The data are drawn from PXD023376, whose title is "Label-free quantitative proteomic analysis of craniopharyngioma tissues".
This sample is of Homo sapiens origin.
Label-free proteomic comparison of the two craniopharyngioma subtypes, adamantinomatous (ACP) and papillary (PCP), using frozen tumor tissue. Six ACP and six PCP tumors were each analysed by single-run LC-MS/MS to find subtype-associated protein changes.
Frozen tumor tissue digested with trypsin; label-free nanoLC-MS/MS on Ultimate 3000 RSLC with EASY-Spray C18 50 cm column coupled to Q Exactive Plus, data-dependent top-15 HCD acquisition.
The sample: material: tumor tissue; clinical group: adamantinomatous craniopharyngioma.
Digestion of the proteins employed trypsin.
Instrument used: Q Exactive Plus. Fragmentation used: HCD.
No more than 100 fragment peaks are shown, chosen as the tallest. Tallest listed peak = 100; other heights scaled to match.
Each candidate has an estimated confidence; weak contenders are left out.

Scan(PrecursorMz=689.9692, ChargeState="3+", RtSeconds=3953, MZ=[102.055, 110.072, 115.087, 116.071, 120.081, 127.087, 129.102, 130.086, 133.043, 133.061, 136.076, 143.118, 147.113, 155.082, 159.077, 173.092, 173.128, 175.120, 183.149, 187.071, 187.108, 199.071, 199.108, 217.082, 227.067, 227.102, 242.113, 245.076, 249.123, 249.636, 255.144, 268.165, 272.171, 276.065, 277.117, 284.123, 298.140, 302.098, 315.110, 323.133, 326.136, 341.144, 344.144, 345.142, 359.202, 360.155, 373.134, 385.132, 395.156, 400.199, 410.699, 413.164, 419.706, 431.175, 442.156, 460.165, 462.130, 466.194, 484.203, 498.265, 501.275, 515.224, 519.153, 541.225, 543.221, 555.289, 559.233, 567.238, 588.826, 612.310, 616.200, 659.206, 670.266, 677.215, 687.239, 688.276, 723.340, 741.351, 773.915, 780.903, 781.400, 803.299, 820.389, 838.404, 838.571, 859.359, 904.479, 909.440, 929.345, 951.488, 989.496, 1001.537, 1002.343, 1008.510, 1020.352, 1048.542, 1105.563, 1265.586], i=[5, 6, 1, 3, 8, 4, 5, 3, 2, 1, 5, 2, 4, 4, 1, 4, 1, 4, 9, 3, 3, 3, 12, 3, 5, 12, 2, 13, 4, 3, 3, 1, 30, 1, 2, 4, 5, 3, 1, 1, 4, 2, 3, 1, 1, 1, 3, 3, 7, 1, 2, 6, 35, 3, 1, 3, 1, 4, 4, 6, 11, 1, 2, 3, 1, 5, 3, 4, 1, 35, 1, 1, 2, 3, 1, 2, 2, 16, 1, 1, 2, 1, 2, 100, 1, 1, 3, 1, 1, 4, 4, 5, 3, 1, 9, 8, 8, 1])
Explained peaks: 102.055 is a1 | 127.087 is internal GP-CO | 133.043 is immonium C(cam) | 155.082 is internal GP | 159.077 is internal SA | 175.120 is y1 | 187.071 is internal GE | 187.108 is internal VS | 199.108 is internal PE-CO | 217.082 is a2 | 227.067 is b2-H2O | 227.102 is internal PE | 245.076 is b2 | 249.636 is y4++ | 255.144 is y2-NH3 | 268.165 is internal GPL | 272.171 is y2 | 276.065 is internal DC(+57.02) | 284.123 is internal PEG | 302.098 is internal GED | 315.110 is internal C(+57.02)GP | 326.136 is b3-H2O | 341.144 is internal PEGG | 344.144 is b3 | 345.142 is internal SAGE | 373.134 is internal AGED | 410.699 is y8-H2O++ | 413.164 is b4-H2O | 419.706 is y8++ | 431.175 is b4 | 462.130 is internal GEDC(+57.02) | 484.203 is b5-H2O | 498.265 is y4 | 541.225 is b6-H2O | 555.289 is y5 | 559.233 is b6 | 567.238 is internal PEGGPE | 612.310 is y6 | 670.266 is b7-H2O | 688.276 is b7 | 723.340 is y7-H2O | 741.351 is y7 | 803.299 is b8 | 820.389 is y8-H2O | 838.404 is y8 | 951.488 is y9 | 1002.343 is b10-H2O | 1020.352 is b10 | 1048.542 is y10 | 1105.563 is y11 | 1265.586 is y12
What it could be:
1. EDVSAGEDC(+57.02)GPLPEGGPEPR, probability 0.99
Mods: carbamidomethylation on C9
Molecular formula: C84H130N24O35S
Calculated monoisotopic mass: 2066.8851 Da
Bond coverage: 16 of 19
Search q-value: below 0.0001
From protein: Pro-opiomelanocortin (POMC, P01189)
Organism: Homo sapiens